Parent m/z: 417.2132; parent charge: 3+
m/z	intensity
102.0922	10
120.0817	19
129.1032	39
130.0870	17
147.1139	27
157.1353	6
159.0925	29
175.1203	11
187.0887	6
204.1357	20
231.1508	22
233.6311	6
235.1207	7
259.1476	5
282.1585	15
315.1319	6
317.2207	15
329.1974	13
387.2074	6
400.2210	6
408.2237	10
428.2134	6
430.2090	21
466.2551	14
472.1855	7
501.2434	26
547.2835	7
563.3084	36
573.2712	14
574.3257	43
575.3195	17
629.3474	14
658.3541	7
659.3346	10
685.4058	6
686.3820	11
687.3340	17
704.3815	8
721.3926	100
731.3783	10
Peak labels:
  175.12 y(1)
  329.20 y(3)
  466.26 y(4)
  233.63 y(4)++
  563.31 y(5)
  282.16 y(5)++
  430.21 b(4)
  501.24 b(5)
  687.33 b(6)
  659.33 a(6)
  159.09 imm W
Sequence: RASDAWPHGPR - 0.99
Modified residues: none; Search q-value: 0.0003; Residues whose order the peaks leave open: R1-D4, G9-P10

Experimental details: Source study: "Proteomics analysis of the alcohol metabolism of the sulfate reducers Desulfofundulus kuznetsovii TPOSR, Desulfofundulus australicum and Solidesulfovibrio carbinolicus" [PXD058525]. Experimental condition: material: cells; genotype: wild type; treatment: electron donor: ethanol; dose: 20 mM; medium: sulfate basal medium with cobalt and vitamin B12; time: mid-exponential phase. The digestion used trypsin. Instrument used: Orbitrap Exploris 480. Fragmentation used: HCD.